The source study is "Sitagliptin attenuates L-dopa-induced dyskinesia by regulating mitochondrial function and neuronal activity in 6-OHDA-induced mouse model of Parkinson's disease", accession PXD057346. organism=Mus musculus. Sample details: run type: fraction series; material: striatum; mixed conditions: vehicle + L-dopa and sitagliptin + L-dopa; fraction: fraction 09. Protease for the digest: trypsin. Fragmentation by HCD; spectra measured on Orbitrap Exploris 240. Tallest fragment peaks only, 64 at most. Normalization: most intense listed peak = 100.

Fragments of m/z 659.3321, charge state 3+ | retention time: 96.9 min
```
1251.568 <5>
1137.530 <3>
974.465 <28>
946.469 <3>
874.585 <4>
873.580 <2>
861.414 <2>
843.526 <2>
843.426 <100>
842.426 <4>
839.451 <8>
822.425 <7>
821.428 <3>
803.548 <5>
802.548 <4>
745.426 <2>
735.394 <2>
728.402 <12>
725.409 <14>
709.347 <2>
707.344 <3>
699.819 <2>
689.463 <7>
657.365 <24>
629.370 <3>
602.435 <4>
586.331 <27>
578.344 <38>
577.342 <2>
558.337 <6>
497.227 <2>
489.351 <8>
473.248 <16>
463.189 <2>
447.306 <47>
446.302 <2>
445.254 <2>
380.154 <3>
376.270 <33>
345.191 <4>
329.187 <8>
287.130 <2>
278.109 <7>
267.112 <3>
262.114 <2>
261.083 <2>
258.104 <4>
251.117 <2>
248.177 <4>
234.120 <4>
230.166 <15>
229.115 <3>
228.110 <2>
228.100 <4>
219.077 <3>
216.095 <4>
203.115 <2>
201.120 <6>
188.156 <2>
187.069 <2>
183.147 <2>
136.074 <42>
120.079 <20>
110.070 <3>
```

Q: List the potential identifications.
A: [TMT6plex]-DQLAADMYNFMAK[TMT6plex]
Confidence in the match: confident, 99%

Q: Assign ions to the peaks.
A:
376.270 y1
447.306 y2
578.344 y3
725.409 y4
839.451 y5
345.191 b1
473.248 b2
586.331 b3
657.365 b4
728.402 b5
843.426 b6
974.465 b7
1137.530 b8
1251.568 b9
822.425 y5-NH3
445.254 a2
558.337 a3
629.370 a4
946.469 a7
187.069 internal-AD
234.120 internal-NF-CO
258.104 internal-AAD
262.114 internal-NF
278.109 internal-YN
120.079 imm. F
136.074 imm. Y
230.166 intact tag

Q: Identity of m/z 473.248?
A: The peak at m/z 473.248 is b2: the first 2 residues (DQ), charge 1+.

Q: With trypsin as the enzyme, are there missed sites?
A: No missed sites.

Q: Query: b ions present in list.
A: b1, b2, b3, b4, b5, b6, b7, b8 and b9.